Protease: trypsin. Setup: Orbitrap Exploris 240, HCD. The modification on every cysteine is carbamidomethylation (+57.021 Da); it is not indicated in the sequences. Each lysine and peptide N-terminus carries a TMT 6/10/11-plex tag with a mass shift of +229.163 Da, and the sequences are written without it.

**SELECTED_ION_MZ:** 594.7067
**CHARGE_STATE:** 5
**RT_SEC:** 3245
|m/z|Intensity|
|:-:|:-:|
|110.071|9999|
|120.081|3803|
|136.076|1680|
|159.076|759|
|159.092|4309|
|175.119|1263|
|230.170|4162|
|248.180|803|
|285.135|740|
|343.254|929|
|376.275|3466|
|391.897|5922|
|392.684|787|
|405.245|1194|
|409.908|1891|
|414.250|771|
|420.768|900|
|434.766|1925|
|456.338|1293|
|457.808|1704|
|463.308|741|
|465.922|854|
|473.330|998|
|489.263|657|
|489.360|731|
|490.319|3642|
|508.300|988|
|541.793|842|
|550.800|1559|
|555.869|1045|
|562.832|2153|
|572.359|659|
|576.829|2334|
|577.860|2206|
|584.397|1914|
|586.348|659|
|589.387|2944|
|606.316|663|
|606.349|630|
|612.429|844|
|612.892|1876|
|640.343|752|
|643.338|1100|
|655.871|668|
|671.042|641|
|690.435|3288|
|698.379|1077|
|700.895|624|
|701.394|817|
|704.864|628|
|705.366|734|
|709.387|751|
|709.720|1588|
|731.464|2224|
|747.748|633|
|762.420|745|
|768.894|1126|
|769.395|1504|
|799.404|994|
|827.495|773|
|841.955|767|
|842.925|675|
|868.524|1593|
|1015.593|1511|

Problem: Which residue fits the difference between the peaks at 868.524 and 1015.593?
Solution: A difference of 147.069 is observed; it matches phenylalanine (F), residue mass 147.068.

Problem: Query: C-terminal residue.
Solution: That is lysine (K).

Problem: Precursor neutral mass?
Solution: 2968.497 Da [(m/z − 1.00728) × 5].

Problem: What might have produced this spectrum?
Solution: LIQFHFHWGSSDGQGSEHTVNK
Match probability: 0.99
Alternatives: nothing close

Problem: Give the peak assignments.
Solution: H immonium (110.071), F immonium (120.081), W immonium (159.092), whole tag (230.170), int(FH) (285.135), b1 (343.254), y1 (376.275), y5-H2O^2 (405.245), y5^2 (414.250), b5^2 (434.766), b2 (456.338), b9^3 (465.922), y2 (490.319), b6^2 (508.300), y8-H2O^2 (541.793), y8^2 (550.800), y3-NH3 (572.359), b7^2 (576.829), b3 (584.397), y3 (589.387), y9-NH3^2 (606.316), y10^2 (643.338), y4 (690.435), b9^2 (698.379), b4 (731.464), y5 (827.495), b12^2 (842.925), b5 (868.524), b6 (1015.593)

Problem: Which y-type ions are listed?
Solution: y1, y2, y3, y4, y5, y8 and y10.

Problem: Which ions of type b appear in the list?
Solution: b1, b2, b3, b4, b5, b6, b7, b9 and b12.